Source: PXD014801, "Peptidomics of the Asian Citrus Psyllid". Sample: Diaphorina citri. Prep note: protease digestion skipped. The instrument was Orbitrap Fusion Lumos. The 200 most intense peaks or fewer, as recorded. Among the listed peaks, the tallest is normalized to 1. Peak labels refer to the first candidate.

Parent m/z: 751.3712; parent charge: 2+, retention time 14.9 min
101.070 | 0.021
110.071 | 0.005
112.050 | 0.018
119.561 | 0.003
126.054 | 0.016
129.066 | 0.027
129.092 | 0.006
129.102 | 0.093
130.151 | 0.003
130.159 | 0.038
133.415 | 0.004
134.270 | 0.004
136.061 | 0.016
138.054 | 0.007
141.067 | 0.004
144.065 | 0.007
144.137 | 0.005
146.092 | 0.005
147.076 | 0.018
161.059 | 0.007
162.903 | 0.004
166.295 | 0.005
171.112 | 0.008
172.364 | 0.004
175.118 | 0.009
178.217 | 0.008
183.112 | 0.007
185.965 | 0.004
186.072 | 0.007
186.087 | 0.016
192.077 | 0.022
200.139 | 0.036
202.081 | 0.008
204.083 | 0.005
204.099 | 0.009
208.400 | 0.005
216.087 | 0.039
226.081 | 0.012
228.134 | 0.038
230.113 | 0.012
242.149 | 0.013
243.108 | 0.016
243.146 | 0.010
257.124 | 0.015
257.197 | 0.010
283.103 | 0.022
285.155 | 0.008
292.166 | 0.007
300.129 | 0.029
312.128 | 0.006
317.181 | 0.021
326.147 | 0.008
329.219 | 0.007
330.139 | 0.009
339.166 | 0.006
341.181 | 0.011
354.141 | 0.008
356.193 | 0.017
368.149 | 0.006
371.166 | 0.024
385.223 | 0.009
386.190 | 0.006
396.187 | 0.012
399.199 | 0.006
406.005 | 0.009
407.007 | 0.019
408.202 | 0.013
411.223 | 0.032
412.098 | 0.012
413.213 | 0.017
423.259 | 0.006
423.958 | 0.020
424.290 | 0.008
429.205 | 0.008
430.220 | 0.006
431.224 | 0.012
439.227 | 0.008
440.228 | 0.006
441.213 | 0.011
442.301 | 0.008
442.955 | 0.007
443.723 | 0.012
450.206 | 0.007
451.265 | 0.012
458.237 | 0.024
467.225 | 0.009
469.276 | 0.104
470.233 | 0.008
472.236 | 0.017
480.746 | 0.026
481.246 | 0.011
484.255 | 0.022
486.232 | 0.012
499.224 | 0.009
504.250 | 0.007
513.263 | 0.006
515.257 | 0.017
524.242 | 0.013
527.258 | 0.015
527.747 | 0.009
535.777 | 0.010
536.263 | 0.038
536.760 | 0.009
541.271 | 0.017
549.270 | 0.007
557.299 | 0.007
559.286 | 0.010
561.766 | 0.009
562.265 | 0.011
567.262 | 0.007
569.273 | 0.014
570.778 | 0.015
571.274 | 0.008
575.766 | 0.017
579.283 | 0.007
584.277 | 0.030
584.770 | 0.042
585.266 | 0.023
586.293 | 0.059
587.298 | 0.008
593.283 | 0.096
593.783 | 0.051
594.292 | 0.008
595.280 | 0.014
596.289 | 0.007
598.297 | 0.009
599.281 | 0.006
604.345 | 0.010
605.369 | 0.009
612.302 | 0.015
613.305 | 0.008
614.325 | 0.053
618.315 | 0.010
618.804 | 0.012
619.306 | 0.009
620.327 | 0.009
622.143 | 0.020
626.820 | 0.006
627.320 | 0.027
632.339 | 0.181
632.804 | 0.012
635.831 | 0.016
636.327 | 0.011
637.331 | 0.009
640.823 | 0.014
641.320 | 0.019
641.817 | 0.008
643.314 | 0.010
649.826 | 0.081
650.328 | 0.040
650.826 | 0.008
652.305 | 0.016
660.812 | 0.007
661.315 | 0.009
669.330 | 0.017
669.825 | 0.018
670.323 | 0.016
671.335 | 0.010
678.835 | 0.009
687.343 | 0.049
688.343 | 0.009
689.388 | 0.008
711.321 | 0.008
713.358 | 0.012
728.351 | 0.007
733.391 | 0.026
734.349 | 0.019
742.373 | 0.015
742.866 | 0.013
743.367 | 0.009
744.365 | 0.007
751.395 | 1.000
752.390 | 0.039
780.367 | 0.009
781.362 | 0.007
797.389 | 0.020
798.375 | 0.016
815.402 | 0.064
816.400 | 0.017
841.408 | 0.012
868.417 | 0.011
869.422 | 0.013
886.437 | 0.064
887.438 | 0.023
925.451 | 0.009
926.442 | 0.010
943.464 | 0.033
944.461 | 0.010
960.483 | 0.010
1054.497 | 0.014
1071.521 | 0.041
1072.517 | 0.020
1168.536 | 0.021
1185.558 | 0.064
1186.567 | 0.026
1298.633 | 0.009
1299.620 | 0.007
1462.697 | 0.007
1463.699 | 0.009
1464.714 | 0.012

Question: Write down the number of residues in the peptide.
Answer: 17 residues in total.

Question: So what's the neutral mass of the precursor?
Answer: A neutral mass of 1500.728 Da follows from (m/z − 1.00728) × 2.

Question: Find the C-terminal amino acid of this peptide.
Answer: It is glycine (G).

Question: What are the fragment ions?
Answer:
  147.076 y2
  204.099 y3
  317.181 y4
  431.224 y5
  559.286 y6
  129.066 b2
  330.139 b4
  458.237 b5
  515.257 b6
  586.293 b7
  687.343 b8
  815.402 b9
  408.202 b9(2+)
  886.437 b10
  443.723 b10(2+)
  943.464 b11
  472.236 b11(2+)
  1071.521 b12
  536.263 b12(2+)
  1185.558 b13
  593.283 b13(2+)
  1298.633 b14
  649.826 b14(2+)
  186.087 y3-18
  599.281 y7-17
  678.835 y15-17(2+)
  312.128 b4-18
  441.213 b5-17
  569.273 b7-17
  669.330 b8-18
  797.389 b9-18
  798.375 b9-17
  399.199 b9-18(2+)
  868.417 b10-18
  925.451 b11-18
  926.442 b11-17
  1054.497 b12-17
  527.258 b12-18(2+)
  527.747 b12-17(2+)
  1168.536 b13-17
  584.277 b13-18(2+)
  584.770 b13-17(2+)
  640.823 b14-18(2+)
  641.320 b14-17(2+)
  669.825 b15-17(2+)
  101.070 a2
  742.373 precursor-18(2+)
  171.112 IG internal
  200.139 NI-28 internal
  202.081 SN internal
  228.134 NI internal
  230.113 TQ internal
  242.149 IGA internal
  243.108 QN internal
  243.146 NK internal
  257.124 QAG internal
  285.155 NIG internal
  300.129 GQN internal
  356.193 QNI internal
  371.166 AGQN internal
  413.213 GQNI internal
  536.760 b12(2+)+i
  587.298 b7+i
  593.783 b13(2+)+i
  641.817 b14-17(2+)+i
  650.328 b14(2+)+i
  650.826 b14(2+)+2i
  670.323 b15-17(2+)+i
  688.343 b8+i
  816.400 b9+i
  887.438 b10+i
  944.461 b11+i
  1072.517 b12+i
  1186.567 b13+i

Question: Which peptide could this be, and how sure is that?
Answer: {"AGSNKGATQAGQNIGAG": "99%"}

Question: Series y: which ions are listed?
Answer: y2, y3, y4, y5 and y6.

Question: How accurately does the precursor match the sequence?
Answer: The error is -0.2 ppm relative to the theoretical m/z of 751.3713.

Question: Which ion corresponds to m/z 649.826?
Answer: The signal at m/z 649.826 is annotated b14(2+): the first 14 residues (AGSNKGATQAGQNI), charge 2+.

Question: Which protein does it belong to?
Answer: Transgelin (LOC103518515, A0A1S3DH29), residues 161 to 177.